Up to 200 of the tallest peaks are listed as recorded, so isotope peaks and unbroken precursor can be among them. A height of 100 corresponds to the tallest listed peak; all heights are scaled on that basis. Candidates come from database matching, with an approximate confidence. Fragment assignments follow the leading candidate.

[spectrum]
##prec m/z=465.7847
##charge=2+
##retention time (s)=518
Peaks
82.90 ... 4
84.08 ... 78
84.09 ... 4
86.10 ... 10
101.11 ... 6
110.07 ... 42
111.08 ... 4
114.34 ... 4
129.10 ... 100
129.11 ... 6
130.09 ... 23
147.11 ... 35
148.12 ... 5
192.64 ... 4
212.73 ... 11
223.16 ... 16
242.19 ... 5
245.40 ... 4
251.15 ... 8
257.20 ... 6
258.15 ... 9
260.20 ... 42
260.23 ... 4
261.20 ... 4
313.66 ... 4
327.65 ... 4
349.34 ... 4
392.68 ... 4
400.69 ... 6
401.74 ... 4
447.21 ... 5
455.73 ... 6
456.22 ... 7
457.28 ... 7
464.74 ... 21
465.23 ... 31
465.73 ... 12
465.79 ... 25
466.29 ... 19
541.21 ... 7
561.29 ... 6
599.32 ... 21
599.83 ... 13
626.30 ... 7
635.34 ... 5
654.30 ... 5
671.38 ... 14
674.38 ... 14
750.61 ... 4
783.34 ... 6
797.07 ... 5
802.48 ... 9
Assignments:
147.11 → y(1)
260.20 → y(2)
561.29 → y(5)
674.38 → y(6)
802.48 → y(7)
401.74 → y(7)(2+)
257.20 → b(2)
671.38 → b(6)
129.10 → y(1)-H2O
130.09 → y(1)-NH3
242.19 → y(2)-H2O
101.11 → a(1)
457.28 → prec-NH3(2+)
84.08 → imm. K-NH3
86.10 → imm. L/I
148.12 → y(1) iso1
261.20 → y(2) iso1
Potential peptides:
1. KKLEGDLK	99%
Chemical formula: C41H75N11O13
Intensity explained: 52%
Bonds covered: 5 of 7
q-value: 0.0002
From protein: Myosin-11 (Myh11, O08638)
Location: 1620-1627
Protein's organism: Mus musculus
Measured neutral mass: 929.555 Da

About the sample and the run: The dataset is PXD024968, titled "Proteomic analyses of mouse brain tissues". This one is from Mus musculus. Digestion: trypsin. Setup: Q Exactive HF, HCD.